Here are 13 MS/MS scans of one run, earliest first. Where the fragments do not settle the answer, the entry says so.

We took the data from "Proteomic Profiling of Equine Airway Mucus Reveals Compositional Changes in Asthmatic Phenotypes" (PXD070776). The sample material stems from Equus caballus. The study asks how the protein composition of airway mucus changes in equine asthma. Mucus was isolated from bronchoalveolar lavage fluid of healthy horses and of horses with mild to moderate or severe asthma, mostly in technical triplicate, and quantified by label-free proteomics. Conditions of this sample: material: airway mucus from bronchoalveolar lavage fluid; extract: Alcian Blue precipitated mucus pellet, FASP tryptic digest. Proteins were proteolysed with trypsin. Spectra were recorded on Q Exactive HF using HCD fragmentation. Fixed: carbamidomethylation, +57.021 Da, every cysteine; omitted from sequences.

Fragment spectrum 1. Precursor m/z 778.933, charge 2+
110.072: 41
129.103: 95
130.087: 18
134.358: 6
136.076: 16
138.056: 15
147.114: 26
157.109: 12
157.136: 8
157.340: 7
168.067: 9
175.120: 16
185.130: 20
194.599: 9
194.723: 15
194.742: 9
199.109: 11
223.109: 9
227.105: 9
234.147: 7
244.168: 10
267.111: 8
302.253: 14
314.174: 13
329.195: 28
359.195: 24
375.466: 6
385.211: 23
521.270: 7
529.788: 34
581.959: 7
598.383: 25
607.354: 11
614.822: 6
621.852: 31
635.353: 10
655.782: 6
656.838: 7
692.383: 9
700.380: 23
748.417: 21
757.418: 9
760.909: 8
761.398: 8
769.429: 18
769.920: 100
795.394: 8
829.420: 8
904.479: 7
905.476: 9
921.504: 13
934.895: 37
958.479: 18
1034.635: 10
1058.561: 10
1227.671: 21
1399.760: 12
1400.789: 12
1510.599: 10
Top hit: no peptide assigned

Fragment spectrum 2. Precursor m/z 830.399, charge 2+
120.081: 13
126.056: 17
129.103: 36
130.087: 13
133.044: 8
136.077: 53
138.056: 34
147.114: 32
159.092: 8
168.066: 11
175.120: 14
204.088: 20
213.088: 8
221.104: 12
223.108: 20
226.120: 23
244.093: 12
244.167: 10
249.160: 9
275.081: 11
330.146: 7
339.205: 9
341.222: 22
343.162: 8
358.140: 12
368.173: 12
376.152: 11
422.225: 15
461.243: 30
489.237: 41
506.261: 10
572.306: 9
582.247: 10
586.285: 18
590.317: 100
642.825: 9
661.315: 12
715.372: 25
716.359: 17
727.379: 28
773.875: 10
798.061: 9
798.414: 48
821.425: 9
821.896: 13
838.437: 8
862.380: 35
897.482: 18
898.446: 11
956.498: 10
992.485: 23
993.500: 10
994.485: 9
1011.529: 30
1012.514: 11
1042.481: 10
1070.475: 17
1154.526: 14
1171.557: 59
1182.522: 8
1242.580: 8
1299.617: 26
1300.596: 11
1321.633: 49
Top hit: unknown

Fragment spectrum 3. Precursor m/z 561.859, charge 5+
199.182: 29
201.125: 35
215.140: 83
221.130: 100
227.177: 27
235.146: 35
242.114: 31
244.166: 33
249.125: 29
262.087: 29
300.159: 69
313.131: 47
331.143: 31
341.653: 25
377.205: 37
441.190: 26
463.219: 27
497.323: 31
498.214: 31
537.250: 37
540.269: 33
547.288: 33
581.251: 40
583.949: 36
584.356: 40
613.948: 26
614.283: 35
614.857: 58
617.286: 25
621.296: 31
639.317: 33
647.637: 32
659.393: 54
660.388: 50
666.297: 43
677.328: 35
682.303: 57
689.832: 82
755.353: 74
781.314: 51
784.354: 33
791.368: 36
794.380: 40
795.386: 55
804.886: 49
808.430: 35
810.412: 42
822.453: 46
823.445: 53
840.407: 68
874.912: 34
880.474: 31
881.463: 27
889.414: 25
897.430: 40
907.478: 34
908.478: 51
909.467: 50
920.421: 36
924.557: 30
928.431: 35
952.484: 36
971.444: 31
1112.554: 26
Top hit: W[Oxidation]QQGTTFTCAVMHEALHNHYTEK (confident, 99%)
Peak identities: 313.13 b2-H2O; 331.14 b2; 377.21 y3; 441.19 b3-H2O; 498.21 b4-H2O; 540.27 y4; 613.95 y15+++; 614.28 y15+++ M+1; 621.30 y10++; 647.64 y16+++; 677.33 y5; 689.83 y11++; 755.35 y12++; 791.37 y6; 804.89 y13++; 840.41 y14++; 920.42 y15++; 928.43 y7; 1112.55 y9

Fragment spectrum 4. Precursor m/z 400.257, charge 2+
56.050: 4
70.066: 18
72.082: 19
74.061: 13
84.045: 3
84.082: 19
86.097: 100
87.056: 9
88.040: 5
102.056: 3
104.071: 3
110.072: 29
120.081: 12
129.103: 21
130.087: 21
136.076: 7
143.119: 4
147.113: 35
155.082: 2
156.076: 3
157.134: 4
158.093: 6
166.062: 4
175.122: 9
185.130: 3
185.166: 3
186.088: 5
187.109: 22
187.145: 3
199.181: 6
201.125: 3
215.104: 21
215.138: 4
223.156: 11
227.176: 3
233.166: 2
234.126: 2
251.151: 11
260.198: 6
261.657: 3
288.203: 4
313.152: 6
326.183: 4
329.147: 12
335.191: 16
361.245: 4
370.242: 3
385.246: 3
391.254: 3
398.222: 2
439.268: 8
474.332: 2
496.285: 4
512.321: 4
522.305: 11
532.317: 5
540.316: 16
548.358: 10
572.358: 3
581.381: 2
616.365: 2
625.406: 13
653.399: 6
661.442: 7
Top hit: no confident match

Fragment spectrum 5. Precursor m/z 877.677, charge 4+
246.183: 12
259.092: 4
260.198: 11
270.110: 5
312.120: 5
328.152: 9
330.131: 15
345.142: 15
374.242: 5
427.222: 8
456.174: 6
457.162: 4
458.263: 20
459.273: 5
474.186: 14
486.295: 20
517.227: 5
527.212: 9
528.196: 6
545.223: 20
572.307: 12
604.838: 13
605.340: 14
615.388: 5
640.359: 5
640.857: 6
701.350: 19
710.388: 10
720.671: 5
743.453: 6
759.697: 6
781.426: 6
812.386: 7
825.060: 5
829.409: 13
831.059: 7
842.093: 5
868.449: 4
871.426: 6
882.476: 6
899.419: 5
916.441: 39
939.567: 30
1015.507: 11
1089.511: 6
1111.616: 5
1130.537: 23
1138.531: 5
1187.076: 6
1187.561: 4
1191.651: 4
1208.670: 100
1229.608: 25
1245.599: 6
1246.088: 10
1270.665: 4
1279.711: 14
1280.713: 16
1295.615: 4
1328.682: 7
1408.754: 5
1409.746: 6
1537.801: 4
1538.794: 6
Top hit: none found

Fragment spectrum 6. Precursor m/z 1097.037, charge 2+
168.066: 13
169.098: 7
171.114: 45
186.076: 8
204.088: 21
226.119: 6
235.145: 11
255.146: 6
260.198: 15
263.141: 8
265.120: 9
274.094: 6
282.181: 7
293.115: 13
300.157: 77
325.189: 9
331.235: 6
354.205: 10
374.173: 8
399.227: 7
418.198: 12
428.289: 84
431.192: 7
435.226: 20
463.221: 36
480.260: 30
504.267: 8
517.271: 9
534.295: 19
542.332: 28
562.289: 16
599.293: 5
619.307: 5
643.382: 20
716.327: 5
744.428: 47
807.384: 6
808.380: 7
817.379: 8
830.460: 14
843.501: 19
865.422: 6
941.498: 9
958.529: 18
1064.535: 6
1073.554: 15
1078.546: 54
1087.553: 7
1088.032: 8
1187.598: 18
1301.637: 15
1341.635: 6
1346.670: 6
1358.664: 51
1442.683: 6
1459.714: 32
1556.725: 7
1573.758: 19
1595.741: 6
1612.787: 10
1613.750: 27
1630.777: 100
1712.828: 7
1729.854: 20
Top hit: unassigned

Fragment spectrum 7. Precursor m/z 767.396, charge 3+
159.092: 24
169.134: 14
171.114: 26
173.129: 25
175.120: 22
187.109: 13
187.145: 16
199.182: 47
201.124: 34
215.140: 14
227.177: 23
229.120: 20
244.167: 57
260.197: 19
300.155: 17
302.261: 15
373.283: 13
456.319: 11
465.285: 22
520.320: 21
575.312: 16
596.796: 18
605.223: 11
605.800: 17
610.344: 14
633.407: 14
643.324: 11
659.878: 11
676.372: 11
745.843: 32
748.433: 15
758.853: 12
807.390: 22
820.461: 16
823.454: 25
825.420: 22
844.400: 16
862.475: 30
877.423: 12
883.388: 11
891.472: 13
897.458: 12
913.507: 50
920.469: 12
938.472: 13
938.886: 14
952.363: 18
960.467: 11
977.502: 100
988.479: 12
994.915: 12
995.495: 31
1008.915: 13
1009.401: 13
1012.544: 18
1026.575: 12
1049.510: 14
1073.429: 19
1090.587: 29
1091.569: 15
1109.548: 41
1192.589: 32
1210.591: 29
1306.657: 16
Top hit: no reliable match

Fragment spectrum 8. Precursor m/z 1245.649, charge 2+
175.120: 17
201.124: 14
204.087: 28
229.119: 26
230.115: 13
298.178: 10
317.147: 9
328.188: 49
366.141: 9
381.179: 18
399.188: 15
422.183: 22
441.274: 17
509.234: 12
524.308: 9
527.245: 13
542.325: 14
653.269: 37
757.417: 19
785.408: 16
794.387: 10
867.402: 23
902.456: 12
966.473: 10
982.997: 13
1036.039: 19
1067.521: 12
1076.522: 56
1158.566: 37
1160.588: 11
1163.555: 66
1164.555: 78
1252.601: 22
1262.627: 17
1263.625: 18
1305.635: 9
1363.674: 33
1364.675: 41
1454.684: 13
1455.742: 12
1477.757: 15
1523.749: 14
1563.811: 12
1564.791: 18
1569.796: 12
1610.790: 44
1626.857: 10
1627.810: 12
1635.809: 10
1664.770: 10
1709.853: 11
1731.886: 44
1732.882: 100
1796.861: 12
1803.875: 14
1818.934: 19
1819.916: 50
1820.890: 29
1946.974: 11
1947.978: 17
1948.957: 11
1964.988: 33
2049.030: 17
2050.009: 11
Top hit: no reliable match

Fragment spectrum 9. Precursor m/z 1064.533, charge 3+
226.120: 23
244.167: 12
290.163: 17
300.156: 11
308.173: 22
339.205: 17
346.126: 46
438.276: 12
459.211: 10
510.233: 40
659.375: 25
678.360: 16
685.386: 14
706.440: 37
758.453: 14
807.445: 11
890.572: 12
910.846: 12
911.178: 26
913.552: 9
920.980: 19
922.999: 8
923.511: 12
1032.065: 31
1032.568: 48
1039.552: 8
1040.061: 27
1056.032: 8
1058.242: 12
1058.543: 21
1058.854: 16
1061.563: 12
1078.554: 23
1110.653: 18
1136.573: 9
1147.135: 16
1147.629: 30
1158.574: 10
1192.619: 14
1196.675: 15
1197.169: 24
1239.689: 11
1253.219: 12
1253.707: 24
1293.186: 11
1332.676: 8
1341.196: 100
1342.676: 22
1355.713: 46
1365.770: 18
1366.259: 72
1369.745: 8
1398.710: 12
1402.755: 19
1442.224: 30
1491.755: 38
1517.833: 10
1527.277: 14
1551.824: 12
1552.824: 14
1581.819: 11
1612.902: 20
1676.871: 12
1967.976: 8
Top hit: unknown

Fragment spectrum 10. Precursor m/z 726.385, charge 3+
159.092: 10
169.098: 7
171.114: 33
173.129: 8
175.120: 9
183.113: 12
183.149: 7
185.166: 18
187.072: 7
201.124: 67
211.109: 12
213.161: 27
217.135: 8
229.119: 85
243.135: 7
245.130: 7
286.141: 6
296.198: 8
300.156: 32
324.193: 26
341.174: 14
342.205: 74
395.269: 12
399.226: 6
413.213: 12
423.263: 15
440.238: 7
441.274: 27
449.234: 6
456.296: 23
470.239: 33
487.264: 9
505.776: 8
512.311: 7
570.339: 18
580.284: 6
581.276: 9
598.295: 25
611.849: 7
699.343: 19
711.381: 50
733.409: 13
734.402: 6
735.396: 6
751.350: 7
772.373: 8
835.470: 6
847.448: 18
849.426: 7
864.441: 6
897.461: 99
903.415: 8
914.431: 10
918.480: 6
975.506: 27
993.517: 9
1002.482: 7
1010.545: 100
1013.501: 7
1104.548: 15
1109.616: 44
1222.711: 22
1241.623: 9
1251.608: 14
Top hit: no reliable match
Seems to contain ions of: EVLVLWLQGHEK (2+, m/z 725.91): 229.12 b2; 342.21 b3; 413.21 y3; 441.27 b4; 470.24 y4; 598.30 y5; 711.38 y6; 897.46 y7; 1010.55 y8; 1109.62 y9

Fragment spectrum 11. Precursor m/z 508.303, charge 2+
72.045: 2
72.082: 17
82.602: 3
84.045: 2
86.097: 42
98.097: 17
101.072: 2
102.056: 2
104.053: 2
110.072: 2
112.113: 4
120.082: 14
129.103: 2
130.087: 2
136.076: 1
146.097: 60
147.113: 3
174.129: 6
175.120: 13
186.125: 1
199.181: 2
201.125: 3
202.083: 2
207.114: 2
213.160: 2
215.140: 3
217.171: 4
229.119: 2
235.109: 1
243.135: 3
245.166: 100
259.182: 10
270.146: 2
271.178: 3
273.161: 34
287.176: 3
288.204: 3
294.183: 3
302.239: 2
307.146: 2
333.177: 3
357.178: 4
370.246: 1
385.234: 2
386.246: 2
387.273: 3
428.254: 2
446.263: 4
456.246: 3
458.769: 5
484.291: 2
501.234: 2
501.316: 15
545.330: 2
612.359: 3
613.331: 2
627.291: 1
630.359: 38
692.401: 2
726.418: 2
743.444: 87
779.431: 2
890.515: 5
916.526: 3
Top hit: none found

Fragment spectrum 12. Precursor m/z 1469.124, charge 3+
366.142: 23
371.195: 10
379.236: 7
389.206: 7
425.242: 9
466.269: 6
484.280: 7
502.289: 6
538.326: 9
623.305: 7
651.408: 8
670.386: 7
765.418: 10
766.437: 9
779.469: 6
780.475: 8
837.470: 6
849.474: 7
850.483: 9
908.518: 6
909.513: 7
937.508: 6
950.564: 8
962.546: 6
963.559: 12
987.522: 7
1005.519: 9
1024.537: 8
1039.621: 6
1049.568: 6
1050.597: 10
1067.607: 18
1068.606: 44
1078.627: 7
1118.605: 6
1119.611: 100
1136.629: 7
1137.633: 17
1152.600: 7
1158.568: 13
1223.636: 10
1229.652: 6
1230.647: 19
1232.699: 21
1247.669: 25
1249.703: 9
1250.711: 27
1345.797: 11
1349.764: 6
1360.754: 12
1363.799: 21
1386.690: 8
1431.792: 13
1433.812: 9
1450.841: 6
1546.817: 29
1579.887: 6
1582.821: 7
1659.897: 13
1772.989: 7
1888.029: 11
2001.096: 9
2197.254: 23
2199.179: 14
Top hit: no reliable match

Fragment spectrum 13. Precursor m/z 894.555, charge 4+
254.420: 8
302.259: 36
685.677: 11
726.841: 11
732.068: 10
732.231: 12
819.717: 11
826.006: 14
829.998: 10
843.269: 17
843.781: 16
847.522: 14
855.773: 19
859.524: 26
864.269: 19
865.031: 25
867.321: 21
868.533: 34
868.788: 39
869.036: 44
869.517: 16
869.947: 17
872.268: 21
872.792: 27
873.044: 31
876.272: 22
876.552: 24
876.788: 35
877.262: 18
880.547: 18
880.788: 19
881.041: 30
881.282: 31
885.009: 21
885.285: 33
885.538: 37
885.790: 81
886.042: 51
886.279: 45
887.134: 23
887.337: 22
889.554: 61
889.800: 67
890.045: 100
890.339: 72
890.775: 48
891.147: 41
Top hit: no reliable match